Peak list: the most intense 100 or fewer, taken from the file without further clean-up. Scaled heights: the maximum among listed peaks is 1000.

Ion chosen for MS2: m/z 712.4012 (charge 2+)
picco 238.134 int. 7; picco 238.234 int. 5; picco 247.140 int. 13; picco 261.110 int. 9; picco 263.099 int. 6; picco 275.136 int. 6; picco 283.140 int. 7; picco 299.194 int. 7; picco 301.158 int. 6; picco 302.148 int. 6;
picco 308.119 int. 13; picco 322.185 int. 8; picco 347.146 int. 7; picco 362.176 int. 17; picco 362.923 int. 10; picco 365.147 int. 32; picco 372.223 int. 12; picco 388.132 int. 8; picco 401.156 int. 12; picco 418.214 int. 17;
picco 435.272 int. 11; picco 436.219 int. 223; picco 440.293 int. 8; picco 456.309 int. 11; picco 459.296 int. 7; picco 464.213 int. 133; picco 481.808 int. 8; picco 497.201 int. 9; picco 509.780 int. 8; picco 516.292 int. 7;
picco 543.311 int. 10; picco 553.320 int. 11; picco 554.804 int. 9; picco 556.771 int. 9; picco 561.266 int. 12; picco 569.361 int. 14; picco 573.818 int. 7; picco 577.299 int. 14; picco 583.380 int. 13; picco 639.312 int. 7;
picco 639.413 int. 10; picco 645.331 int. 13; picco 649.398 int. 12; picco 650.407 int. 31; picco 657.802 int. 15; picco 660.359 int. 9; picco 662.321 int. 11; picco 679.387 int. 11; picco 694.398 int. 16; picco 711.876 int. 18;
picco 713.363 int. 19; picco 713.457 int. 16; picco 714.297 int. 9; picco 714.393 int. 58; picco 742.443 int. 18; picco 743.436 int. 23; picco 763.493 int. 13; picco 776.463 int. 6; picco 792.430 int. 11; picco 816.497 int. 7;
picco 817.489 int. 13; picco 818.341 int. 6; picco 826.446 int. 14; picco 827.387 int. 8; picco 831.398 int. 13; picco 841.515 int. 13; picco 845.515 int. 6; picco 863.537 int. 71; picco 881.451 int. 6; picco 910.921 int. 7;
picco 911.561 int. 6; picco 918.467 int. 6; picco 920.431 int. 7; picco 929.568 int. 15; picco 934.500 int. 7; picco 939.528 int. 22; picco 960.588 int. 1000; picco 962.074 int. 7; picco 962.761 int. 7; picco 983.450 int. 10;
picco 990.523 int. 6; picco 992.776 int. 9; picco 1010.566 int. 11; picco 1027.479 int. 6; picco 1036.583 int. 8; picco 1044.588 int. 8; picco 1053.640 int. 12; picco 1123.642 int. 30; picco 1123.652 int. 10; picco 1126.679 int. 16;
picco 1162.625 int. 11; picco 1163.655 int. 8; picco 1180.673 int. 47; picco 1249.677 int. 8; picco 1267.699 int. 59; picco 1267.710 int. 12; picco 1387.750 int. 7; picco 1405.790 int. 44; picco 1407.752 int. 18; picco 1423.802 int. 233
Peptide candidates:
#1 GVSGYPTLK[hydroxyisobutyryl]IFR: 90%
PTMs: hydroxyisobutyrylation on K9
Molecular formula: C67H106N16O18
Explained intensity: 65%
Bonds covered: 10 of 11
Protein match: Protein disulfide-isomerase A3 (Pdia3, P27773)
Residues: 96-107
Taxon: Mus musculus
Annotation: y2 = 322.19; y3 = 435.27; y4 = 649.40; y6 = 863.54; y7 = 960.59; y8 = 1123.65; y9 = 1180.67; y10 = 1267.70; b5 = 464.21; b6 = 561.27; b7 = 662.32; b11 = 1249.68; y6-H2O = 845.52; y8-H2O++ = 553.32; y9-NH3 = 1163.66; b4-H2O = 283.14; a5 = 436.22; p = 1423.80

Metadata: Source organism: Mus musculus. Conditions of this sample: material: kidney. Protease used: trypsin. The data come from timsTOF Pro. The peak lists were processed by MaxQuant, which moves fragments of known charge to their 1+ m/z.